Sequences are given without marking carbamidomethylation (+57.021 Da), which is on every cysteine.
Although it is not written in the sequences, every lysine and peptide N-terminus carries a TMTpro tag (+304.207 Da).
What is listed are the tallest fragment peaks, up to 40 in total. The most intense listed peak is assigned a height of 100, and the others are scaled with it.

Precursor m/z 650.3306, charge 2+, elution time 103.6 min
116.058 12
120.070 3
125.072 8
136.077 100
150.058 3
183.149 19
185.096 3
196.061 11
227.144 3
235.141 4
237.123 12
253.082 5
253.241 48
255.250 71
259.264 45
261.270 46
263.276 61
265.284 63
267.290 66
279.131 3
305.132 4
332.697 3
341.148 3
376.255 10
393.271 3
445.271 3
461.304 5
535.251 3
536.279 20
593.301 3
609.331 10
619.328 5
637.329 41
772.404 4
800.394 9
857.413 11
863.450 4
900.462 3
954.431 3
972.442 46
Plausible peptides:
* ACTYGDPIV | 99%
Calculated mass: 1298.6501 Da
Bond coverage: 6 of 8
From protein: Cathepsin Z (ctsz, Q9EPP7)
Position in protein: 298-306
Protein's organism: Cricetulus griseus
Peptide ends: one end was not made by the enzyme
Residues whose order the peaks leave open: P7-V9
Annotation: b(1) +A at 376.255, b(2) +C at 536.279, b(3) +T at 637.329, b(4) +Y at 800.394, b(5) +G at 857.413, b(6) +D at 972.442, b(6)-H2O at 954.431, a(3) at 609.331, imm(Y) at 136.077

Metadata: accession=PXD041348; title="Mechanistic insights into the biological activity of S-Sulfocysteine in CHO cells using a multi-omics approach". Sample source (organism): Cricetulus griseus. Recorded for this sample: run type: fraction series; strain: CHO-K1 GS; material: cells; extract: tryptic peptides, high pH reversed-phase fraction; fraction: fraction 2. Protein cleavage by trypsin. Instrument = timsTOF Pro.